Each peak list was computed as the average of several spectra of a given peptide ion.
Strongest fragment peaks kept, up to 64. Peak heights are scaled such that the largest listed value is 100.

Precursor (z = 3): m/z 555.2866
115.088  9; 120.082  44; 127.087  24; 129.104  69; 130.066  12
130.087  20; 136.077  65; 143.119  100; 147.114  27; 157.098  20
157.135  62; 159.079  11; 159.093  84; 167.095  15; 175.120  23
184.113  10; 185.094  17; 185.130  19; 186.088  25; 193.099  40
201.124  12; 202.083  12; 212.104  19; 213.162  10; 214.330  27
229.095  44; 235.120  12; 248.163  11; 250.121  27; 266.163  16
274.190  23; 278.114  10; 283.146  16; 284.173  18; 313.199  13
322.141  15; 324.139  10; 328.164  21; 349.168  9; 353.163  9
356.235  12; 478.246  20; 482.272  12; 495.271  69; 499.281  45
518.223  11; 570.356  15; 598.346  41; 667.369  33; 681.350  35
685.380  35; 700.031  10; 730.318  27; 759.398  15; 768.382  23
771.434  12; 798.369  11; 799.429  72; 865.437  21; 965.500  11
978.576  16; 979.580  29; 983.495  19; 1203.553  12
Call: [Carbamidomethyl]-RVWVSNPSWPNHK (confident)
PTMs: carbamidomethylation on the N-terminus | Molecular formula: C76H110N24O19 | Calculated mass: 1662.8379 Da | Intensity explained: 43% | Cleavages seen: 10 of 12 | From protein: Aspartate aminotransferase (aspC, P00509) | Protein positions: 122-134 | Order not fixed by the main ion series: R1-V2, P10-N11
Annotated peaks: immonium W = 159.093, b6 = 799.429, y1-H2O = 129.104, y4 = 495.271, b3 = 499.281, b4 = 598.346, y5 = 681.350, b5 = 685.380, b5-H2O = 667.369, y1 = 147.114, y6 = 768.382, y7 = 865.437, y4-NH3 = 478.246, y1-NH3 = 130.087, b8 = 983.495, y2 = 284.173, y2-H2O = 266.163, a4 = 570.356, b2 = 313.199, a6 = 771.434, b8-H2O = 965.500, int. PNH = 349.168

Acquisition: The specimen is from Escherichia coli. MS/MS fragmentation: HCD.